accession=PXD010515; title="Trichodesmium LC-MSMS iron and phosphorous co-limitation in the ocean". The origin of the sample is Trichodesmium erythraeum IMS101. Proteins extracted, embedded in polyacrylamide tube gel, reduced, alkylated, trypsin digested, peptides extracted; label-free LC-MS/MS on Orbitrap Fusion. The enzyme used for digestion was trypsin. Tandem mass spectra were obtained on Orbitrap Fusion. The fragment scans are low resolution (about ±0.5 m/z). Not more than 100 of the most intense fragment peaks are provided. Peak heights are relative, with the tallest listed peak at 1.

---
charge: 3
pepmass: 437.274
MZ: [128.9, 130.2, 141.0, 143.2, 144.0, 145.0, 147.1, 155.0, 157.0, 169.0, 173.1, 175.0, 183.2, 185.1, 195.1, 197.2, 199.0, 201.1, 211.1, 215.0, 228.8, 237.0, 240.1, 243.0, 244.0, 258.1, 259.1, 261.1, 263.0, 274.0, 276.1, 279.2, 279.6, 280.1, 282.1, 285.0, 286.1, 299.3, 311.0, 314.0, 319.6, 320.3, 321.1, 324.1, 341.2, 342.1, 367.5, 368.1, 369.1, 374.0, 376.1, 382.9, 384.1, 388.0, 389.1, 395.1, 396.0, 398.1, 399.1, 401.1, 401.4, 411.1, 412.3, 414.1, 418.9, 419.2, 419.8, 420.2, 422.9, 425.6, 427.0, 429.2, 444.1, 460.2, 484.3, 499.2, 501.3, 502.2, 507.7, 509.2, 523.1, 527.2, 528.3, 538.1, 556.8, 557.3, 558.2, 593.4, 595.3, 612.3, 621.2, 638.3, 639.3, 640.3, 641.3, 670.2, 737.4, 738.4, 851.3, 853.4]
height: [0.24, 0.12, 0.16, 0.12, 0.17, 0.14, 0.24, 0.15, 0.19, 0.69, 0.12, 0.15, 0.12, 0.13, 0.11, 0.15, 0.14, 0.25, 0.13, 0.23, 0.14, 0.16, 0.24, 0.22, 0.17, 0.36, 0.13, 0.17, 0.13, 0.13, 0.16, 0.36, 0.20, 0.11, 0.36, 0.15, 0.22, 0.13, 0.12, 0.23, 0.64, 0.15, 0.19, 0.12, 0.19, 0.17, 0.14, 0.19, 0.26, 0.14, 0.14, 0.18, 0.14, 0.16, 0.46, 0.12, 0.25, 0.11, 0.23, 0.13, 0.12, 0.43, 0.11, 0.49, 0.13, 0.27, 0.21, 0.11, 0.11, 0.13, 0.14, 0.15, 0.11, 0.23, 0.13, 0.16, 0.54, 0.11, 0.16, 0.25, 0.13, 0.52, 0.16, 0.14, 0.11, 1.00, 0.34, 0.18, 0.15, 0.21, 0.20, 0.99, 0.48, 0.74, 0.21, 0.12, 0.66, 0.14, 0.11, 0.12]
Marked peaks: [(147.1, "y1 +K"), (276.1, "y2 +E"), (389.1, "y3 +L"), (460.2, "y4 +A"), (557.3, "y5 +P"), (279.2, "y5^2"), (414.1, "b4"), (527.2, "b5 +L"), (640.3, "b6 +L"), (169.0, "b2-NH3"), (282.1, "b3-NH3"), (528.3, "b5 M+1"), (558.2, "y5 M+1"), (641.3, "b6 M+1")]
ID: KGLDLLLPALEK
P(correct): 99%
Alternative assignments: nothing close
Mods: none
Explained intensity: 27%
Bonds covered: 8 of 11
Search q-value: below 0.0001
Protein match: Glycosyl transferase, group 1 (Tery_2067, Q113L6)
Precursor neutral mass: 1308.800 Da
Order not fixed by the main ion series: K1-D4